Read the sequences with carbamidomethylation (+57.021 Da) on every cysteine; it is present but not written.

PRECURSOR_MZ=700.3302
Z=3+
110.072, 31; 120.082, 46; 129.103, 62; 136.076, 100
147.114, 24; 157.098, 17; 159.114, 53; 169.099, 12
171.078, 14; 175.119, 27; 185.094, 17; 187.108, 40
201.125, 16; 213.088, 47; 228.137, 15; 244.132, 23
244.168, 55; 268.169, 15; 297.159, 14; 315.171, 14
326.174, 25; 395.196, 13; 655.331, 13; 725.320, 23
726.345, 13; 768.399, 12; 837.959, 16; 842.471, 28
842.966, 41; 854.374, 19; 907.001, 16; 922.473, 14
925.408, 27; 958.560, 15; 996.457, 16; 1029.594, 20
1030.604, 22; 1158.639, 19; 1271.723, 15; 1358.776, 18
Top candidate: GP(+15.99)P(+15.99)GVSGALATYAAENSDSFR
Certainty: 40%
Observed mass: 2097.969 Da
Matched peaks:
120.082	F immonium
136.076	Y immonium
171.078	b2
175.119	y1
244.132	int. GVS
315.171	int. VSGA
725.320	y6
768.399	b9
854.374	y7
922.473	b11-H2O
925.408	y8
996.457	y9

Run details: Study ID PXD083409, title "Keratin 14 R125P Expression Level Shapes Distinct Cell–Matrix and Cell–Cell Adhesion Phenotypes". The analysed material came from Homo sapiens. Sample details: material: integrin adhesion complexes from keratinocytes; time: 72 h culture; extract: DTBP-crosslinked integrin adhesion complex isolation, in-gel trypsin digestion. The sample was digested using trypsin. Measured on Q Exactive HF.